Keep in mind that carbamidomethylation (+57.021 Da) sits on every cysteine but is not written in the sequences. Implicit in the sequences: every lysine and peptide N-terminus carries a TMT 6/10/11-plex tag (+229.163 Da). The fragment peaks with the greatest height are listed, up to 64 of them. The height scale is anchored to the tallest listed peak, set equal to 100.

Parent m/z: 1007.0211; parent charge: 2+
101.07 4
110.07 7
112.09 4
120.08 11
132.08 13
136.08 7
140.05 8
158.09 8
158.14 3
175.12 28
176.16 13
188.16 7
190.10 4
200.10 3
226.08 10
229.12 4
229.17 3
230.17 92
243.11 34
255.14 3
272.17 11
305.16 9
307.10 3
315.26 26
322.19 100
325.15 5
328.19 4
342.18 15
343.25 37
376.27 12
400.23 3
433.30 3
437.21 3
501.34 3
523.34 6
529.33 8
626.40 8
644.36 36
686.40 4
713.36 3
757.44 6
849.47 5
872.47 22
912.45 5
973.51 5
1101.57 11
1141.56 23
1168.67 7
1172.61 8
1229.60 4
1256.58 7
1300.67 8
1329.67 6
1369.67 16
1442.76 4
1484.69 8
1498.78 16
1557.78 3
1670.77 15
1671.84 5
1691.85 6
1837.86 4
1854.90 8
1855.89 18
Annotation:
  175.12 y1 +R
  322.19 y2 +F
  437.21 y3 +D
  713.36 y5 +LY
  912.45 y7 +AQ
  1141.56 y9 +TQ
  1256.58 y10 +D
  1369.67 y11 +L
  1484.69 y12 +D
  1670.77 y13 +W
  343.25 b1 +I
  529.33 b2 +W
  644.36 b3 +D
  757.44 b4 +L
  872.47 b5 +D
  973.51 b6 +T
  1101.57 b7 +Q
  1172.61 b8 +A
  1300.67 b9 +Q
  1691.85 b12 +LYD
  158.09 y1-NH3
  305.16 y2-NH3
  315.26 a1
  501.34 a2
  200.10 internal QA
  229.12 internal DL
  101.07 imm(Q)
  112.09 imm(R-NH3)
  120.08 imm(F)
  136.08 imm(Y)
  230.17 intact tag
Rank 1: IWDLDTQAQLYDFR, probability 99%
Modifications: only the fixed ones
Chemical formula: C90[13C]4H138N21[15N]O27
Calculated mass: 2012.0206 Da
Precursor error: +3.5 ppm
Explained intensity: 67%
Bond coverage: 12 of 13
Protein's organism: Nematostella vectensis
Observed mass: 2012.028 Da
Stretches of unproven order: L10-Y11

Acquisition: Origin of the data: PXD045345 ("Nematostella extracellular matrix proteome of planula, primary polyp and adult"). The sample was obtained from Nematostella vectensis. Conditions of this sample: material: decellularized mesoglea (extracellular matrix). The protease used was trypsin. Instrument: Q Exactive.